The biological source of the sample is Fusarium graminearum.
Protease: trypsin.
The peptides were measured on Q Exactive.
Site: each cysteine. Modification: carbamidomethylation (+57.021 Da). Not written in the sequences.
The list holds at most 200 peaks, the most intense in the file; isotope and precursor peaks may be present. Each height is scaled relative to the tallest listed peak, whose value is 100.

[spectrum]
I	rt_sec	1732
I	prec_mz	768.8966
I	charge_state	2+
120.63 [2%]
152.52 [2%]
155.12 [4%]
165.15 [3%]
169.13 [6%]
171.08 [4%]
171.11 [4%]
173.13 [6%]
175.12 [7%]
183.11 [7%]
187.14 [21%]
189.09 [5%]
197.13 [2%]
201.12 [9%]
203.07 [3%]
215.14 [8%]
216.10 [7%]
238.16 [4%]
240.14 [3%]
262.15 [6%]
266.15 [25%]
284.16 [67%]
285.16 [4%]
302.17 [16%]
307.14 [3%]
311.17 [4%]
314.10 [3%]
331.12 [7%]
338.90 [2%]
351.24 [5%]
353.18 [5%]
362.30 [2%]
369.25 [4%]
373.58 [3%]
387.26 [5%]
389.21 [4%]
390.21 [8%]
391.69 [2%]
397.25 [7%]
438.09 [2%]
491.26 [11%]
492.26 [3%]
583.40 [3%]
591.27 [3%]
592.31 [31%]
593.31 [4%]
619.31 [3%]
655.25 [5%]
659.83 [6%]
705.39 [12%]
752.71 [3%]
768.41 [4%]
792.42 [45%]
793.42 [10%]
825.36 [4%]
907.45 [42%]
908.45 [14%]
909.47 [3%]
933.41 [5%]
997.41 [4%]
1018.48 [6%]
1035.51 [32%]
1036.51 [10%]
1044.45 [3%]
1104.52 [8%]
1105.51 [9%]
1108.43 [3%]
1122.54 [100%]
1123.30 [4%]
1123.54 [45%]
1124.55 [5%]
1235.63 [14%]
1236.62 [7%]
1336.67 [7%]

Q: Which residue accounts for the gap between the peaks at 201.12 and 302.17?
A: Gap of 101.05 observed, consistent with residue mass 101.05 for threonine (T).

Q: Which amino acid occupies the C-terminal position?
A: R = arginine.

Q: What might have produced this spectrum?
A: LSTISQDSITTQSR
Estimated confidence: high, 99%

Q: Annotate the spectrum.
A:
| m/z | ion |
|---|---|
| 171.08 | int(ST-H2O) |
| 173.13 | a2 |
| 175.12 | y1 |
| 183.11 | b2-H2O |
| 187.14 | int(TI-CO) |
| 189.09 | int(ST) |
| 197.13 | int(TI-H2O) |
| 201.12 | b2 |
| 203.07 | int(DS) |
| 215.14 | int(TI) |
| 216.10 | int(SQ) |
| 262.15 | y2 |
| 284.16 | b3-H2O |
| 285.16 | b3-H2O+i |
| 302.17 | b3 |
| 331.12 | int(SQD) |
| 389.21 | int(STIS) |
| 390.21 | y3 |
| 397.25 | b4-H2O |
| 491.26 | y4 |
| 492.26 | y4+i |
| 592.31 | y5 |
| 593.31 | y5+i |
| 659.83 | y12-H2O(2+) |
| 705.39 | y6 |
| 792.42 | y7 |
| 793.42 | y7+i |
| 907.45 | y8 |
| 908.45 | y8+i |
| 1018.48 | y9-NH3 |
| 1035.51 | y9 |
| 1036.51 | y9+i |
| 1104.52 | y10-H2O |
| 1105.51 | y10-NH3 |
| 1122.54 | y10 |
| 1123.54 | y10+i |
| 1124.55 | y10+2i |
| 1235.63 | y11 |
| 1336.67 | y12 |